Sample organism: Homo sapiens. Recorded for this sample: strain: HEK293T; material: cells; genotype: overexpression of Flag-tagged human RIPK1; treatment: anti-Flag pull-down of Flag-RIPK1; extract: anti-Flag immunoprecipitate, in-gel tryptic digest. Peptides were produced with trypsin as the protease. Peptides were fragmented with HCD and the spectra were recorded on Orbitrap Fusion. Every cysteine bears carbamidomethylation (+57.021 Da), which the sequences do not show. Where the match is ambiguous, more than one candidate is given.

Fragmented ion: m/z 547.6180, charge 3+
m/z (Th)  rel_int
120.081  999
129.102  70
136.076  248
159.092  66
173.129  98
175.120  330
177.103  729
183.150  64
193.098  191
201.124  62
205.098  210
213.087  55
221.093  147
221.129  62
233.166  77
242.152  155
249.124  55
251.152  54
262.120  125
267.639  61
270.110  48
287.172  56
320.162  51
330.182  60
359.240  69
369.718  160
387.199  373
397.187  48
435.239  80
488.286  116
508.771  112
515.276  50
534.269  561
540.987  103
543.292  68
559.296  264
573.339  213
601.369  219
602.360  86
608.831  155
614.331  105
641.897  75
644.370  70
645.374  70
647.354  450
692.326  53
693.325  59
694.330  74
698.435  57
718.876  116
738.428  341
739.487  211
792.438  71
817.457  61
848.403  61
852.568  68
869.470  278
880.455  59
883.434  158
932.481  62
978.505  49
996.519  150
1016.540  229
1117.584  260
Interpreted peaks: 175.120 = y1; 359.240 = y3; 488.286 = y4; 601.369 = y5; 738.428 = y6; 369.718 = y6++; 869.470 = y7; 435.239 = y7++; 1016.540 = y8; 508.771 = y8++; 1117.584 = y9; 559.296 = y9++; 608.831 = y10++; 718.876 = y12++; 205.098 = b2; 262.120 = b3; 177.103 = a2; 173.129 = int(VT-CO); 193.098 = int(GY-CO); 201.124 = int(VT); 221.093 = int(GY); 221.129 = int(TF-CO); 249.124 = int(TF); 251.152 = int(HL); 320.162 = int(GYV); 120.081 = imm(F); 136.076 = imm(Y)
Top hit: GFGYVTFMHLEALR
How sure: 0.99
Formula: C77H113N19O19S; Error: +8.6 ppm; Explained intensity: 58%; Backbone bonds with an ion: 11 of 13; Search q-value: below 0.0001; Source protein: TNF receptor-associated factor 6 (TRAF6, Q9Y4K3); Residues: 470-483; Species: Homo sapiens; Precursor neutral mass: 1639.832 Da; Stretches of unproven order: G1-F2, A12-L13
Probably co-isolated: DKWLAPDGLIFPDR (3+), giving 387.199 = y3; 534.269 = y4; 543.292 = b4; 614.331 = b5; 647.354 = y5; 817.457 = y7; 883.434 = b8; 932.481 = y8; 996.519 = b9